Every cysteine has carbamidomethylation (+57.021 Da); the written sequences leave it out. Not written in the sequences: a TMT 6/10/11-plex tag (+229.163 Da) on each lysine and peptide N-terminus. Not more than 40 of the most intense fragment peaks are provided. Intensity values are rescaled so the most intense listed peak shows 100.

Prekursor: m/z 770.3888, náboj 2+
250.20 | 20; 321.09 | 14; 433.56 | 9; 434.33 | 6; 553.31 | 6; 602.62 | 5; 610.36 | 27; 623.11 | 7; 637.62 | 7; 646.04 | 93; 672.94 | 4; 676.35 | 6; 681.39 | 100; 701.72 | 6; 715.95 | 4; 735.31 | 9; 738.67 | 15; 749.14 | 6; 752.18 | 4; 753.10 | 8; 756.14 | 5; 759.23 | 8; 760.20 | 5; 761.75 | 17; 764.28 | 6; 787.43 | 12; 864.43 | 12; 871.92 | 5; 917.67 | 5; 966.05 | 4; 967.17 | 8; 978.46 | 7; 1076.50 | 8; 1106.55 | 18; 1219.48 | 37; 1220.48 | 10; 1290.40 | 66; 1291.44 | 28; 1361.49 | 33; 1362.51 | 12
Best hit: TYELQNQLAAC, probability 0.99
Elemental formula: C63[13C]4H107N16[15N]O22S; Monoisotopic mass: 1538.7602 Da; Bonds covered: 7 of 10; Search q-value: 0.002
Peak labels: y2 250.20, y3 321.09, b3 623.11, y6 676.35, y7-NH3 787.43, b5 864.43, b6 978.46, b7 1106.55, b8 1219.48, b8 iso1 1220.48, b9 1290.40, b9 iso1 1291.44, b10 1361.49, b10 iso1 1362.51

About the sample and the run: Species in the dataset: Homo sapiens and Mus musculus. Peptides were generated by digestion with trypsin. Fragment ions were generated by CID. Fragments were measured at unit resolution, so match them within 0.5 m/z.